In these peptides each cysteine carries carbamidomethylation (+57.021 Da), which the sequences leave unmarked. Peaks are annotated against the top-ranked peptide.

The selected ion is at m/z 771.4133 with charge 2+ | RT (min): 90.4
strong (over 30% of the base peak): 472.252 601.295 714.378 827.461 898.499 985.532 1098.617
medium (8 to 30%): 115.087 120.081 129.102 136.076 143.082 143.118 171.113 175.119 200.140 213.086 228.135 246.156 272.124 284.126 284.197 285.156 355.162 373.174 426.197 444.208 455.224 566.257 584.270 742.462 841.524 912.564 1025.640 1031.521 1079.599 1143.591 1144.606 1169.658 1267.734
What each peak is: 175.119 y1 | 246.156 y2 | 472.252 y4 | 601.295 y5 | 714.378 y6 | 827.461 y7 | 898.499 y8 | 985.532 y9 | 1098.617 y10 | 1169.658 y11 | 143.082 b2 | 272.124 b3 | 373.174 b4 | 444.208 b5 | 455.224 y4-NH3 | 584.270 y5-NH3 | 355.162 b4-H2O | 426.197 b5-H2O | 115.087 a2
Top hit: AAETALSALLEPEAR, probability 99%
Theoretical neutral mass: 1540.8097 Da | Error: +1.5 ppm | Explained intensity: 68% | Cleavages seen: 12 of 14 | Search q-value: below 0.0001 | Protein match: CDP-glycerol:poly(Glycerophosphate) glycerophosphotransferase (Pden_5027, A1BC43) | Residues: 414-428 | Taxon: Paracoccus denitrificans | Measured neutral mass: 1540.812 Da | Residues whose order the peaks leave open: P12-E13

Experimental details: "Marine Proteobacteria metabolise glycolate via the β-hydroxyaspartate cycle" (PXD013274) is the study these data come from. Sample: Paracoccus denitrificans PD1222. Conditions of this sample: strain: PD1222; material: cells; time: mid-exponential phase; extract: SDS lysate, tryptic peptides (SP3). The digesting enzyme was trypsin. Which instrument? Q Exactive.